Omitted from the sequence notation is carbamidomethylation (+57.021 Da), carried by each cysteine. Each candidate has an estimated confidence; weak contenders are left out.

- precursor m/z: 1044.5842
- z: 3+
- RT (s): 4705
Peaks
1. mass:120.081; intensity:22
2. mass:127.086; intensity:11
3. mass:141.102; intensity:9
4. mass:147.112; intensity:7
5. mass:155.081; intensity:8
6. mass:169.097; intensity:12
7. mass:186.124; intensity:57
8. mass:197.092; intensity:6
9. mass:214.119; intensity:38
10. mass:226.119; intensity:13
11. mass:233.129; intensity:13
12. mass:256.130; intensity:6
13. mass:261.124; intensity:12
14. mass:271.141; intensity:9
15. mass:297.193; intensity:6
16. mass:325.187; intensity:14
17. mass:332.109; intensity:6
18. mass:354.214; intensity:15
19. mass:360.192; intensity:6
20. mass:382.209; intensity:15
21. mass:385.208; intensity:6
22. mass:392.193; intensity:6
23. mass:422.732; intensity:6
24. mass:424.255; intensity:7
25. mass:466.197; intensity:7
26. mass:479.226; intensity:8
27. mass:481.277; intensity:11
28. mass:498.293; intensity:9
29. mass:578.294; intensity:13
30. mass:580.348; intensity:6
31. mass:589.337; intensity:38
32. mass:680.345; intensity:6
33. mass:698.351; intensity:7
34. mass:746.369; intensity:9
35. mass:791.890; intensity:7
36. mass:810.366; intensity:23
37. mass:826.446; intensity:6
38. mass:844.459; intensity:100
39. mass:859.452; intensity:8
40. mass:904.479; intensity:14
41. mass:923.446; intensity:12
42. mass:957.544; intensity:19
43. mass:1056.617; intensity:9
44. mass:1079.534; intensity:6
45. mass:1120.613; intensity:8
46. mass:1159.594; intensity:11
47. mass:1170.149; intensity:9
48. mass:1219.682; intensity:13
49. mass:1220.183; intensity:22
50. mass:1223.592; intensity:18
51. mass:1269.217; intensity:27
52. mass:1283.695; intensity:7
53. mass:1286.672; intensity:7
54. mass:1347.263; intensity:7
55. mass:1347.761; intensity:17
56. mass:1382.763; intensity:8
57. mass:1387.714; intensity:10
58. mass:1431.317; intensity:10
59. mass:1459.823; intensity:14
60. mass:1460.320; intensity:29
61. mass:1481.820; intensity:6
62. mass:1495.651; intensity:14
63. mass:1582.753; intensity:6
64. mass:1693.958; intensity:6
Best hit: NVGPAGVVVVIIREDLITDDVLPGTPTMLK (confident, 99%)
Elemental formula: C140H239N35O43S
Precursor error: -0.1 ppm
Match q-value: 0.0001
Protein: Phosphoserine aminotransferase (serC, A0A857DEW4)
Residues: 196-225
Precursor neutral mass: 3130.731 Da
Residues the ladder does not order: N1-V2, P4-A5, G6-V7, I11-I17, P23-T25, P26-L29
Assigned peaks: 844.459: y8 | 186.124: a2 | 214.119: b2 | 589.337: y5 | 1460.320: y28²⁺ iso1 | 1269.217: y23²⁺ | 1220.183: y22²⁺ iso1 | 957.544: y9 | 1347.761: y25²⁺ iso1 | 1459.823: y28²⁺ | 325.187: int. VGPA | 1219.682: y22²⁺ | 226.119: int. GPA | 578.294: b7-NH3 | 169.097: int. PA | 127.086: int. GP-CO | 1387.714: y13 | 1431.317: y27²⁺ | 271.141: b3 | 1170.149: y21²⁺ | 141.102: int. PA-CO | 1056.617: y10 | 155.081: int. GP | 1120.613: y20²⁺ | 479.226: b6-NH3 | 1347.263: y25²⁺ | 424.255: int. PAGVV | 1286.672: y12 | 147.112: y1 | 826.446: y8-H2O | 332.109: int. TDD | 256.130: int. PGT | 197.092: b2-NH3 | 422.732: y8²⁺

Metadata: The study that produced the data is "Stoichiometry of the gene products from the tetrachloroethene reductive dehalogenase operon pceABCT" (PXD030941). Sampled organism(s): Dehalobacter restrictus. The proteins were cleaved with trypsin. MS2 spectra: HCD, acquired on Orbitrap Exploris 480.